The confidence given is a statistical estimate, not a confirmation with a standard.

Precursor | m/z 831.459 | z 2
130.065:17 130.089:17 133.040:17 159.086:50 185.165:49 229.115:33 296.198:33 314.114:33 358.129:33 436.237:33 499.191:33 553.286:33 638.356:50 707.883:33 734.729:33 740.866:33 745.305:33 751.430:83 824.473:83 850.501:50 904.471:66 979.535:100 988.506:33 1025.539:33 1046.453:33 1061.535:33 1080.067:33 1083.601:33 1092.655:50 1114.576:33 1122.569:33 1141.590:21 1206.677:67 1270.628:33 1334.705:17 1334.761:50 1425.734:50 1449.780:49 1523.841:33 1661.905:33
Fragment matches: 130.089 y1-17 | 185.165 a2 | 638.356 y5 | 751.430 y6 | 850.501 y7 | 979.535 y8 | 1206.677 y10 | 1334.705 y11 | 1449.780 y12 | 1661.905 prec
Peptide call: LVDQNIEVLYQSLK
Reliability: confident
Intensity explained: 32%
Bond coverage: 7 of 13

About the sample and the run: Experimental condition: organism: Schwanniomyces etchellsii; strain: CECT 11406; material: yeast cells. Digestion: trypsin. Spectrometer: TripleTOF 6600+.